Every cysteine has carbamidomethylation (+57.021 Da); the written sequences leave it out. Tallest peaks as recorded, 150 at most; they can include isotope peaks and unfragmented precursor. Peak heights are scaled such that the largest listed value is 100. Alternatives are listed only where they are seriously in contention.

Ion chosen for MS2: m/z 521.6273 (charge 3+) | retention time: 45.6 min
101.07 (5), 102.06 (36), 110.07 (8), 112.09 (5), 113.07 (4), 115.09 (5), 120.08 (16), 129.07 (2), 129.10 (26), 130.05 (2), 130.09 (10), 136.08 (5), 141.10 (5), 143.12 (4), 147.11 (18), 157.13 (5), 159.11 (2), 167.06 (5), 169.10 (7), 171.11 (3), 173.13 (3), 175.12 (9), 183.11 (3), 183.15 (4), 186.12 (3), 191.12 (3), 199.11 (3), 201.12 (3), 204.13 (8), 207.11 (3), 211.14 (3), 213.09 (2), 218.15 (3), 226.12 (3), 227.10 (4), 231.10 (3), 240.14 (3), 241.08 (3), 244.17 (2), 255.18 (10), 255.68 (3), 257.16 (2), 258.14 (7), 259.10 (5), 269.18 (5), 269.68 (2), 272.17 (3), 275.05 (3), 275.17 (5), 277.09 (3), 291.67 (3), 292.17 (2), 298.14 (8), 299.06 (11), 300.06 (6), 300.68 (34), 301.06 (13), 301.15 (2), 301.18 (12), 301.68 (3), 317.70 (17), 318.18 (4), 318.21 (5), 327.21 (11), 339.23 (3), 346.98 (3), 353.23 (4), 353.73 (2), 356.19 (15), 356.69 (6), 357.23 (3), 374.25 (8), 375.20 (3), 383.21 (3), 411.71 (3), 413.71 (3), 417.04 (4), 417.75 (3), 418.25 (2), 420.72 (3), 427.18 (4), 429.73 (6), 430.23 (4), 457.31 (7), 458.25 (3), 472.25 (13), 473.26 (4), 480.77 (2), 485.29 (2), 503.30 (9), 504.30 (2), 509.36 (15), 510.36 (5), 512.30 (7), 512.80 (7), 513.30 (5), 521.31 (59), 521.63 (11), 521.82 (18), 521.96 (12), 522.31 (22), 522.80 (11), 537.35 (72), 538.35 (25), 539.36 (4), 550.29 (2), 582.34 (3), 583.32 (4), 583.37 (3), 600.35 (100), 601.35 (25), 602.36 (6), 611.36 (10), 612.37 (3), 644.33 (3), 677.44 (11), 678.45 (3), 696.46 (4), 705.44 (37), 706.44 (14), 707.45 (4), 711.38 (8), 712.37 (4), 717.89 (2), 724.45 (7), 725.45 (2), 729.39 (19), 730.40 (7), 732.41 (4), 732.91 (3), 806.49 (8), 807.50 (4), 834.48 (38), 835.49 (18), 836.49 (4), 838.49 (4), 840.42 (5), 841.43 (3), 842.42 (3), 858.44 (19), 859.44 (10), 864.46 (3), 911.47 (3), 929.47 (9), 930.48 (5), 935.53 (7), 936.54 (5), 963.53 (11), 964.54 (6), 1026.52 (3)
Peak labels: y1 147.11; y2 218.15; y3 374.25; y4 503.30; y5 600.35; y5++ 300.68; y6 729.39; y7 858.44; y8 929.47; y9 1026.52; y13++ 732.41; b2 171.11; b3 327.21; b5 537.35; b5++ 269.18; b6++ 317.70; b7 705.44; b7++ 353.23; b8 834.48; b8++ 417.75; b9 963.53; y1-H2O 129.10; y1-NH3 130.09; y2-NH3 201.12; y3-NH3 357.23; y4-H2O 485.29; y5-H2O 582.34; y5-NH3 583.32; y5-H2O++ 291.67; y5-NH3++ 292.17; y6-H2O 711.38; y6-NH3 712.37; y6-H2O++ 356.19; y7-H2O 840.42; y7-H2O++ 420.72; y8-H2O 911.47; a2 143.12; a5 509.36; a7 677.44; a8 806.49; a9 935.53; precursor+++ 521.63; PA-CO internal 141.10; PA internal 169.10; PL-CO internal 183.15; EP-CO internal 199.11; PL internal 211.14; EP internal 227.10; EE-CO internal 231.10; EE-H2O internal 241.08; EE internal 259.10; PAE internal 298.14; PER internal 383.21; PAEE internal 427.18; Imm-E 102.06; Imm-R-NH3 112.09; b5++ 13C 269.68; y5++ 13C 301.18; y5++ 13C2 301.68; b6++ 13C 318.21; b7++ 13C 353.73; y6-H2O++ 13C 356.69; b8++ 13C 418.25; y4 13C 504.30; a5 13C 510.36; precursor+++ 13C 521.96; b5 13C 538.35; b5 13C2 539.36; y5 13C 601.35; y5 13C2 602.36; a7 13C 678.45; b7 13C 706.44; b7 13C2 707.45; y13++ 13C 732.91; a8 13C 807.50; b8 13C 835.49; b8 13C2 836.49; y7-H2O 13C 841.43; y7 13C 859.44; y8 13C 930.48; a9 13C 936.54; b9 13C 964.54
Best match: VARPLPAEEPERAK (prob. 99%)
Modifications: none
Precursor error: +1.6 ppm
Matched intensity: 68%
Bond coverage: 12 of 13

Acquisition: The sample was sourced from Homo sapiens. The sample: material: cell line; strain: DOV13. Peptides were generated by digestion with trypsin. Spectra were acquired by HCD fragmentation.